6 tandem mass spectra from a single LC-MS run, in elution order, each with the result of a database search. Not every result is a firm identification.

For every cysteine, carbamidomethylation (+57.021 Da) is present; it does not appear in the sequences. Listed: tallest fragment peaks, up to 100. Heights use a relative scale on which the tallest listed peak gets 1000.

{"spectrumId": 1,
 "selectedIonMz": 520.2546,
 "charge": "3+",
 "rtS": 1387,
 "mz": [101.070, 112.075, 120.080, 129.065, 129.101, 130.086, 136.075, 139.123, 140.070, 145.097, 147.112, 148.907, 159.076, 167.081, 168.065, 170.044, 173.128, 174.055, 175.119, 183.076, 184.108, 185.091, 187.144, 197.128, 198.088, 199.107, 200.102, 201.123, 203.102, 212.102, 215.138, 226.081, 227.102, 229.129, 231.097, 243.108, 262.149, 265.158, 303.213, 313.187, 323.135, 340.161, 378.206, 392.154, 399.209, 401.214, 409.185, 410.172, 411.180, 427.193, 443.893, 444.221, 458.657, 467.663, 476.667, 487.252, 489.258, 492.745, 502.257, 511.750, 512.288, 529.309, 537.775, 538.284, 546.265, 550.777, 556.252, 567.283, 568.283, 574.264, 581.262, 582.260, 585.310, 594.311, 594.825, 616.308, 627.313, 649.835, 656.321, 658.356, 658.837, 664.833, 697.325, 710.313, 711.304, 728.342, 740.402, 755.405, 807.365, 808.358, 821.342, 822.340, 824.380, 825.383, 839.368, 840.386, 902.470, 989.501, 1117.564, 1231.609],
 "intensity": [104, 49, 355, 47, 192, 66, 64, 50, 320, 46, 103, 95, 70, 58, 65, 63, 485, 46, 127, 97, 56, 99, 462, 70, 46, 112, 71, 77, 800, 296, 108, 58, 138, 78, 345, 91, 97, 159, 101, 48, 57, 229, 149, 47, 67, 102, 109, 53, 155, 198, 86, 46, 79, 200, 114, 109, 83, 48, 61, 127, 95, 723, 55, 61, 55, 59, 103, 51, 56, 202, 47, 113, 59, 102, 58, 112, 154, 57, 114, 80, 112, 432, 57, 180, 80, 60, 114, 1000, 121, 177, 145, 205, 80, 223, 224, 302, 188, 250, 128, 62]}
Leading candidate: unassigned

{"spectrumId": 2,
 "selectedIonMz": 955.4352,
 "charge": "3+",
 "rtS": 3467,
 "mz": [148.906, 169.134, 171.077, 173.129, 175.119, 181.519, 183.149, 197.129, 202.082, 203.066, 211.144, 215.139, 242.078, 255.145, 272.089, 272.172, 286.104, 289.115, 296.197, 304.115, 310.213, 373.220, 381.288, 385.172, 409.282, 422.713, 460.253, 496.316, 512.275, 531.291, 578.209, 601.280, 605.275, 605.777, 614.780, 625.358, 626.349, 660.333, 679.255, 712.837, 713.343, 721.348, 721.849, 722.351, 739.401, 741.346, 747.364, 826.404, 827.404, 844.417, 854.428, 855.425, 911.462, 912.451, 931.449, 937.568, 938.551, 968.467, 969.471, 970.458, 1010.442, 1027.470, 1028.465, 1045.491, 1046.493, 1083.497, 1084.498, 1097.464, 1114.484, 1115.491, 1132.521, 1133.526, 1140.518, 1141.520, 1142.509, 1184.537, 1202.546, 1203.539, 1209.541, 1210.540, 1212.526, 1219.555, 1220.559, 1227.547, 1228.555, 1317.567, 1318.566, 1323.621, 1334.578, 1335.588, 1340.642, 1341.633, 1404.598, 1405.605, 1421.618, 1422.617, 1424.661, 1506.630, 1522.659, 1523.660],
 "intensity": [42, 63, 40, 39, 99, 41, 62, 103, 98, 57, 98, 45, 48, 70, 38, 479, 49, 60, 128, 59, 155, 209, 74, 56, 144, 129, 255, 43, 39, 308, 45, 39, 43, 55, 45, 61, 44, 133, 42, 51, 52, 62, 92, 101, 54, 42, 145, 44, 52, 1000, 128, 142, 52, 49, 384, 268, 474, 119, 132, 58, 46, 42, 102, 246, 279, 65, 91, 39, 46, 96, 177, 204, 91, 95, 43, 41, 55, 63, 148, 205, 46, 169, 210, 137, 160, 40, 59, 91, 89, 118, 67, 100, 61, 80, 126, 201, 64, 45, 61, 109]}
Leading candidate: none found

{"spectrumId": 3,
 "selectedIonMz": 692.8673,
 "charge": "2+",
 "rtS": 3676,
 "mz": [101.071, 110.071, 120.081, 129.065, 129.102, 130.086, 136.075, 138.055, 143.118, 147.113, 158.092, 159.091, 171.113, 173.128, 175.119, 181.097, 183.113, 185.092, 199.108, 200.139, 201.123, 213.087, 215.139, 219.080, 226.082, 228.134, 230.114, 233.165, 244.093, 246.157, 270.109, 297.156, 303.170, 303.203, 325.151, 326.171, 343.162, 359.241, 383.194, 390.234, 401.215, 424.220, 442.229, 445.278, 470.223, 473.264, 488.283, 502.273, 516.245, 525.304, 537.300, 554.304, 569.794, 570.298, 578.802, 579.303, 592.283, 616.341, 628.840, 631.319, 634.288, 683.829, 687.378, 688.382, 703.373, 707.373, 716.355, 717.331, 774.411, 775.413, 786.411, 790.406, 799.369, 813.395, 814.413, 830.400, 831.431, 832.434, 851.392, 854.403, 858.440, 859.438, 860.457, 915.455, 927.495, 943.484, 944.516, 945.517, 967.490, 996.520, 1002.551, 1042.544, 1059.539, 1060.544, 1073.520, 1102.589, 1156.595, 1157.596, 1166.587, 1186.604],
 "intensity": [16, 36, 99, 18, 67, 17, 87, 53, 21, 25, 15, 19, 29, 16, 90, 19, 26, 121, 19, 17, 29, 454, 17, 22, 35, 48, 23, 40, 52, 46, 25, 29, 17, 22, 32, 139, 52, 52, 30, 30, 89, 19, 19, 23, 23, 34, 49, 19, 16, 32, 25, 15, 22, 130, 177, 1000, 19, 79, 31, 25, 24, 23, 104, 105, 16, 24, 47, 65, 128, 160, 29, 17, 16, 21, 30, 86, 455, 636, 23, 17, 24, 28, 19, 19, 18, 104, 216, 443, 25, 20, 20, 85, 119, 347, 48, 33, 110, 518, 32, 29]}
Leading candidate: unidentified
Seems to contain ions of: AGVPDLGSAQELAR, 2+, precursor 692.37. Ions: 129.065 = b2; 175.119 = y1; 228.134 = b3; 246.157 = y2; 359.241 = y3; 488.283 = y4; 616.341 = y5; 687.378 = y6; 774.411 = y7; 831.431 = y8; 944.516 = y9; 1059.539 = y10; 1156.595 = y11

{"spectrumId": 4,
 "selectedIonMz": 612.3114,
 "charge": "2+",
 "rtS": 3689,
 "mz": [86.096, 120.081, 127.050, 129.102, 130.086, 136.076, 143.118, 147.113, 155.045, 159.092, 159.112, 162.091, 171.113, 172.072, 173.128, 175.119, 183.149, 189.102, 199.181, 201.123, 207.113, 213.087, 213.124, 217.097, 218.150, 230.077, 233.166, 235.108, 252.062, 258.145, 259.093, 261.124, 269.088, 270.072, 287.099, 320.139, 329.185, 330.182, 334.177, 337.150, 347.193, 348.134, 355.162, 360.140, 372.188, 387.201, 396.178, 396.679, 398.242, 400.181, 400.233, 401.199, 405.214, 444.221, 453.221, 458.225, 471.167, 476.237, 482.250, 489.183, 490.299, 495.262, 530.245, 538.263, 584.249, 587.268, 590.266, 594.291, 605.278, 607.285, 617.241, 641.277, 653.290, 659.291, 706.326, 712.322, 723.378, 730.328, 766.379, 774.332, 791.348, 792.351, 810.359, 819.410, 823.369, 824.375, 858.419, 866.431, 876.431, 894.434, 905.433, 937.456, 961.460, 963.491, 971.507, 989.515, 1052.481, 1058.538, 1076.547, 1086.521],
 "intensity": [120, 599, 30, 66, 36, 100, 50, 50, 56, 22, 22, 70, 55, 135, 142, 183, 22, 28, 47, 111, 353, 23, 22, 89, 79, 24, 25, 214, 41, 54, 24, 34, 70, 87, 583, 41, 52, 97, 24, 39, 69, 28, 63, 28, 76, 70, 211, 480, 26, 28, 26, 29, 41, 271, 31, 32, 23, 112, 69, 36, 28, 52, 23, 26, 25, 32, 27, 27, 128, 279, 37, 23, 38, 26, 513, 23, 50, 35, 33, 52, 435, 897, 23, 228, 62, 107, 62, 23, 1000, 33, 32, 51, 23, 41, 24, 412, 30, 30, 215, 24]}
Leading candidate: none found

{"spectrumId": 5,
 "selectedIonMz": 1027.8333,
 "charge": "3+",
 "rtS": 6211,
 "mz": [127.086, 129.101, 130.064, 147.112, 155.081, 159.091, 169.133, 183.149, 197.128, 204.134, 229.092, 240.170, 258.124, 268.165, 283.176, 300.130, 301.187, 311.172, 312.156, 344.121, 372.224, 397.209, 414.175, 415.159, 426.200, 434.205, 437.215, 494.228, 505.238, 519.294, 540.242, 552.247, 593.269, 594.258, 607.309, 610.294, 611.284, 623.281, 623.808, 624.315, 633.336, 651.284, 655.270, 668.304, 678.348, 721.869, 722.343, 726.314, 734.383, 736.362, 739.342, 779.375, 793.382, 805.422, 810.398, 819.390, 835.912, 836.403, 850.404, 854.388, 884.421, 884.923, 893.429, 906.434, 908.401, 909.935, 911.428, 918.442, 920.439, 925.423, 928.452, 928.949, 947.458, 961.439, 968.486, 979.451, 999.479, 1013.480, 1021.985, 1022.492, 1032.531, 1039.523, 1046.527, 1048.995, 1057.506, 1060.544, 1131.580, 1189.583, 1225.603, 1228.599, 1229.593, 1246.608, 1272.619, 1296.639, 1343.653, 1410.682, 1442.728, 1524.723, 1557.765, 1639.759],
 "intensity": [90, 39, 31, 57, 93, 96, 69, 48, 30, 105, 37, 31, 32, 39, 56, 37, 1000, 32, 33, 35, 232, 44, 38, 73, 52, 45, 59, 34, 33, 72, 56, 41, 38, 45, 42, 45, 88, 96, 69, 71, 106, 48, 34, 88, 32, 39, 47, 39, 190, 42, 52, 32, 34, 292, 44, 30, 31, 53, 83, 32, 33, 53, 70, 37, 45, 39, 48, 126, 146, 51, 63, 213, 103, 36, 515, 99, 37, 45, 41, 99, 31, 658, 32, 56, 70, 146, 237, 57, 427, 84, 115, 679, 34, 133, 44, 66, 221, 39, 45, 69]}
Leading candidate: no peptide assigned
Seems to contain ions of: GPIENLADHLADPVNNNAWAYATNFAPGK, 3+, precursor 1027.50. Ions: 147.112 = y1; 155.081 = b2; 204.134 = y2; 268.165 = b3; 301.187 = y3; 372.224 = y4; 397.209 = b4; 519.294 = y5; 633.336 = y6; 734.383 = y7; 805.422 = y8; 810.398 = b8; 947.458 = b9; 968.486 = y9; 1039.523 = y10; 1060.544 = b10; 1131.580 = b11; 1225.603 = y11; 1246.608 = b12; 1296.639 = y12; 1343.653 = b13; 1410.682 = y13; 1442.728 = b14; 1524.723 = y14

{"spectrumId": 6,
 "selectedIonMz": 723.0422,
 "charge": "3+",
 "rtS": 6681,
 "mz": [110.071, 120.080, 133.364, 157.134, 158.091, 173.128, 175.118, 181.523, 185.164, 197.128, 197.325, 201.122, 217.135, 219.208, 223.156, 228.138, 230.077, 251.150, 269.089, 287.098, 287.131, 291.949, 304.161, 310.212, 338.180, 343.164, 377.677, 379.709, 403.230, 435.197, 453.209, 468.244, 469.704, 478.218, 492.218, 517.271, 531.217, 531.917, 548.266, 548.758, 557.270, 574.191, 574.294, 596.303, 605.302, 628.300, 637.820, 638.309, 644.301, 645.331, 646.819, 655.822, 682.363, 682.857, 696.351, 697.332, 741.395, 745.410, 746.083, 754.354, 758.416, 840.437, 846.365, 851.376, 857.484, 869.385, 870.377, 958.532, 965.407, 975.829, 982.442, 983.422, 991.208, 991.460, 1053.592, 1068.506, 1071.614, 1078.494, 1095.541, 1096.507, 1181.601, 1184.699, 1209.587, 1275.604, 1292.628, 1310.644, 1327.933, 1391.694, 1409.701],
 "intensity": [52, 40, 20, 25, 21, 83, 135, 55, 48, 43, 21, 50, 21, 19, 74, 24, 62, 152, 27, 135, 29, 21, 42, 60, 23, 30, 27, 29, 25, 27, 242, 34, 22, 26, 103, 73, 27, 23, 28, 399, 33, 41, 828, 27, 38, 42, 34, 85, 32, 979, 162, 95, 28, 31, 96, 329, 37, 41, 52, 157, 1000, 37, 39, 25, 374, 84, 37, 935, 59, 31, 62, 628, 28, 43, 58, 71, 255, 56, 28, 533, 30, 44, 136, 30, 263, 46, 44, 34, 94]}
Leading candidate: no peptide assigned
Seems to contain ions of: HLSDPFGNNLLTVIAGNVER, 3+, precursor 722.72. Ions: 175.118 = y1; 251.150 = b2; 304.161 = y2; 338.180 = b3; 403.230 = y3; 453.209 = b4; 517.271 = y4; 574.294 = y5; 645.331 = y6; 697.332 = b6; 754.354 = b7; 758.416 = y7; 857.484 = y8; 958.532 = y9; 982.442 = b9; 1071.614 = y10; 1184.699 = y11

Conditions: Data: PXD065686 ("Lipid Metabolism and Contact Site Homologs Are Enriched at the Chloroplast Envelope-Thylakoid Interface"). Biological source: Lathyrus oleraceus. Cleaved with trypsin. The instrument was Orbitrap Eclipse.